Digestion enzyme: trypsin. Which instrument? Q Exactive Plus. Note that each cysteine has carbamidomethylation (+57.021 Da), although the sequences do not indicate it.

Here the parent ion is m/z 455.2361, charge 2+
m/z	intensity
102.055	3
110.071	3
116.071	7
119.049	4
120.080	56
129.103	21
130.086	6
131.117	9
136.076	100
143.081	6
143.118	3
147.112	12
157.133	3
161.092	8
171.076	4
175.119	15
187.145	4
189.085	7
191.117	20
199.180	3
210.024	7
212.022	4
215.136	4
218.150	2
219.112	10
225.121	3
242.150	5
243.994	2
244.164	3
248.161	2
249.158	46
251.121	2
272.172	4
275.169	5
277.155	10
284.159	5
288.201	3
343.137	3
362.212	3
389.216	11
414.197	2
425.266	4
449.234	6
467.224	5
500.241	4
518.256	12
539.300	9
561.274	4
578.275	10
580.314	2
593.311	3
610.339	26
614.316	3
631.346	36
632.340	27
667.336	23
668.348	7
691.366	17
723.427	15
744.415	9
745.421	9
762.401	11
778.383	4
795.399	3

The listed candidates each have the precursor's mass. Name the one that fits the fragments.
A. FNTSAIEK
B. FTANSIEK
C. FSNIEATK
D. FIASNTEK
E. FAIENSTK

FAIENSTK, labeled E. In terms of matched b and y ions, the counts are 2 for A, 2 for B, 3 for C, 3 for D and 8 for E.

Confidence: confident, 99%
Labelled peaks: [(102.06, "imm(E)"), (120.08, "imm(F)"), (129.10, "y1-H2O"), (130.09, "y1-NH3"), (147.11, "y1"), (191.12, "a2"), (219.11, "b2"), (225.12, "y4++"), (248.16, "y2"), (449.23, "y4"), (578.28, "y5"), (691.37, "y6"), (762.40, "y7")]